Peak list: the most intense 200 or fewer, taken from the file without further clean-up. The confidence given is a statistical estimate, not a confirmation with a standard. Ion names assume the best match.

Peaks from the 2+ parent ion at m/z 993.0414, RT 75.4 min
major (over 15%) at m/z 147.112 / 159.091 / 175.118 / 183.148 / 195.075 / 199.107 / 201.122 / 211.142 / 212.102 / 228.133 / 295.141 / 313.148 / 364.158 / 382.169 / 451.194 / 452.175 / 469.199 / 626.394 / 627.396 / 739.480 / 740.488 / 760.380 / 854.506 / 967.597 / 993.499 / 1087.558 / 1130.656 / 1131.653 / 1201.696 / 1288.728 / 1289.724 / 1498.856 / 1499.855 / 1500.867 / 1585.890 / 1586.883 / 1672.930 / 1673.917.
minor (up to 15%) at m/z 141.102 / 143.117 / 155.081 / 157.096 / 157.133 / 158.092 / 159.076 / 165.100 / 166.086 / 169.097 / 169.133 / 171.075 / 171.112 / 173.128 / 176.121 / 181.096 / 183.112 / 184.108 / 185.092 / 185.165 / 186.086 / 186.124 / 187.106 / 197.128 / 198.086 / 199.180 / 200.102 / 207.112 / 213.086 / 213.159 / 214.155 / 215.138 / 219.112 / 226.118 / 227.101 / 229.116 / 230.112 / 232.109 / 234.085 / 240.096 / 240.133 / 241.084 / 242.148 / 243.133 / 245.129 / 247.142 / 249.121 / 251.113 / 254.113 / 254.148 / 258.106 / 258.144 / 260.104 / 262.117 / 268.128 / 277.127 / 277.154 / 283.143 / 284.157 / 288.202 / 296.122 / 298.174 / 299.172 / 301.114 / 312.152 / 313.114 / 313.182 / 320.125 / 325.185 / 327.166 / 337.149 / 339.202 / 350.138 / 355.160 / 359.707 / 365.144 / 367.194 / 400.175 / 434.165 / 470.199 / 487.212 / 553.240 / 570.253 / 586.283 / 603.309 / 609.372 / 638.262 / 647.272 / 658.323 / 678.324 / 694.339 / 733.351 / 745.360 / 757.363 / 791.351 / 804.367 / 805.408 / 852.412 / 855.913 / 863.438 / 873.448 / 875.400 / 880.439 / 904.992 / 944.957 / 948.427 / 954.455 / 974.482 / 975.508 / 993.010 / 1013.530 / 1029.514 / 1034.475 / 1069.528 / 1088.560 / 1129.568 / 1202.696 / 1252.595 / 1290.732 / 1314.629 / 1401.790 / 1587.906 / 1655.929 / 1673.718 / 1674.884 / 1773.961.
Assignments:
- y1 +R, 175.118
- y2 +I, 288.202
- y5 +PQI, 626.394
- y6 +I, 739.480
- y7 +D, 854.506
- y8 +L, 967.597
- y9 +Y, 1130.656
- y10 +A, 1201.696
- y11 +S, 1288.728
- y12 +I, 1401.790
- y13 +P, 1498.856
- y14 +S, 1585.890
- y15 +S, 1672.930
- y16 +T, 1773.961
- b2 +NP, 212.102
- b3 +T, 313.148
- b4 +S, 400.175
- b5 +S, 487.212
- y1-NH3, 158.092
- y5-NH3, 609.372
- b2-NH3, 195.075
- b3-H2O, 295.141
- b3-NH3, 296.122
- b4-H2O, 382.169
- b5-H2O, 469.199
- a2, 184.108
- int(SP-CO), 157.096
- int(SA), 159.076
- int(PT-CO), 171.112
- int(IS-CO), 173.128
- int(PT-H2O), 181.096
- int(IS-H2O), 183.112
- int(PI-CO), 183.148
- int(SP), 185.092
- int(PT), 199.107
- int(IS), 201.122
- int(PI), 211.142
- int(QI-CO), 214.155
- int(PQ), 226.118
- int(LD), 229.116
- int(QI), 242.148
- int(YL), 277.154
- int(SPI), 298.174
- int(IPQ), 339.202
- y1 M+1, 176.121
- b5-H2O M+1, 470.199
- y5 M+1, 627.396
- y6 M+1, 740.488
- y9 M+1, 1131.653
- y10 M+1, 1202.696
- y11 M+1, 1289.724
- y11 M+2, 1290.732
- y13 M+1, 1499.855
- y13 M+2, 1500.867
- y14 M+1, 1586.883
Suggested sequence: NPTSSPISAYLDIPQIIR
Est. probability: 0.99
Modified residues: none
Molecular formula: C89H145N23O28
Theoretical neutral mass: 1984.0629 Da
Mass error: +2.7 ppm
Bonds covered: 14 of 17
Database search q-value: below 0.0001
Source protein: pyruvate carboxylase (PYC2, B7GA98)
Stretches of unproven order: N1-P2, P14-I16

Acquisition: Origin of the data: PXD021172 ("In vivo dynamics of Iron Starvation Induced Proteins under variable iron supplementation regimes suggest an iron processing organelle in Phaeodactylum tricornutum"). The sample was taken from Phaeodactylum tricornutum. Sample conditions: material: cells. Peptides were produced with trypsin as the protease. Spectra from Q Exactive Plus.